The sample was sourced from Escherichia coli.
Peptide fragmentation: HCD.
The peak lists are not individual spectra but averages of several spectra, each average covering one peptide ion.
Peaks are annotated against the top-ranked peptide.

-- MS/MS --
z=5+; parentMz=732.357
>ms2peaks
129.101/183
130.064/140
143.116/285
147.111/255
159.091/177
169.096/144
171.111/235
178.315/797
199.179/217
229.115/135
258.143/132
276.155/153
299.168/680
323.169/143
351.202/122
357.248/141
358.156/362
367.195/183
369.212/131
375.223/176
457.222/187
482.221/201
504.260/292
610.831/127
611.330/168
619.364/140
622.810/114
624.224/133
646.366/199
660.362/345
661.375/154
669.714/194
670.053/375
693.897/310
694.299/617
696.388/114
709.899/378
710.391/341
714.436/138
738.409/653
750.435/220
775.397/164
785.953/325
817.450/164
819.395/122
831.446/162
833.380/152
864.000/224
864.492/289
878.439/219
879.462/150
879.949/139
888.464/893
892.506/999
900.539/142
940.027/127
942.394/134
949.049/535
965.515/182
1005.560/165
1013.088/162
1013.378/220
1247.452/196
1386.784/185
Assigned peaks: 147.111 (y1 +K), 367.195 (y3 +GY), 482.221 (y4 +D), 694.299 (y6 +PD), 1013.378 (y9 +GDM[Oxidation]), 1247.452 (y11 +SM[Oxidation]), 624.224 (y11²⁺), 610.831 (b11²⁺), 660.362 (b12²⁺ +V), 709.899 (b13²⁺ +V), 738.409 (b14²⁺ +G), 831.446 (b15²⁺ +W), 888.464 (b16²⁺ +N), 965.515 (b18²⁺ +PG), 129.101 (y1-H2O), 351.202 (b7-H2O²⁺), 879.462 (b16-H2O²⁺), 879.949 (b16-NH3²⁺), 199.179 (a2), 323.169 (PGPA internal), 369.212 (PALS internal), 457.222 (VGWN internal), 159.091 (immonium W), 611.330 (b11²⁺ iso1), 710.391 (b13²⁺ iso1)
Proposed peptide: IIAVGHQHHLNVVGWNPGPALSISM[Oxidation]GDM[Oxidation]PDDGYK, 90%
Modified residues: oxidation on M25 and oxidation on M28
Chemical formula: C161H245N45O49S2
Theoretical neutral mass: 3656.7504 Da
Explained intensity: 40%
Bonds covered: 13 of 33
Species: Escherichia coli
Order not fixed by the main ion series: I1-N11, P17-G18, P19-I23, S24-M25, G26-M28, P29-D30, G32-Y33